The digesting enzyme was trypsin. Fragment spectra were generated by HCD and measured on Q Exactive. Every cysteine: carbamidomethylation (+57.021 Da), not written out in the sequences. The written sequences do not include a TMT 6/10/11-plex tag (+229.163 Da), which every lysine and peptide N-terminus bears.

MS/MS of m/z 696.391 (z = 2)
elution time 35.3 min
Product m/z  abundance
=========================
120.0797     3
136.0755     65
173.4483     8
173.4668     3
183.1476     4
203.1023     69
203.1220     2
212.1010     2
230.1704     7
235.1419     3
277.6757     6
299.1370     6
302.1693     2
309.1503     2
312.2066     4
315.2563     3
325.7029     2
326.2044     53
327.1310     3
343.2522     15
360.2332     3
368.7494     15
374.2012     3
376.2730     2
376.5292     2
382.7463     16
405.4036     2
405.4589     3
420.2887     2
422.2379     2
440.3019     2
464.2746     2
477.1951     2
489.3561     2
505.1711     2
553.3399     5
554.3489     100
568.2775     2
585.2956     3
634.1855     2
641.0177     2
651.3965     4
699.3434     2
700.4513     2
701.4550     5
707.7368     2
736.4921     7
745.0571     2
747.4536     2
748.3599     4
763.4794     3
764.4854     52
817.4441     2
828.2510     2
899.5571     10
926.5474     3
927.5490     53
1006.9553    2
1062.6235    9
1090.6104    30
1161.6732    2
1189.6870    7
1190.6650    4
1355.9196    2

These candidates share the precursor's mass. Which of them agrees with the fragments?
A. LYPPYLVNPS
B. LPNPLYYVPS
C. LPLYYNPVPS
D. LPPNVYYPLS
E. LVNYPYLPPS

B, namely LPNPLYYVPS.

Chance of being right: 99%
Peaks accounted for: 554.3489 is b3, 203.1023 is y2, 136.0755 is immonium Y, 927.5490 is b6, 764.4854 is b5, 1090.6104 is b7, 343.2522 is b1, 899.5571 is a6, 736.4921 is a5, 1189.6870 is b8, 230.1704 is whole tag, 299.1370 is int. YY-CO, 748.3599 is int. PNPLYY, 651.3965 is b4, 315.2563 is a1, 327.1310 is int. YY, 422.2379 is int. PNPL, 212.1010 is int. PN, 302.1693 is y3, 440.3019 is b2, 747.4536 is b5-NH3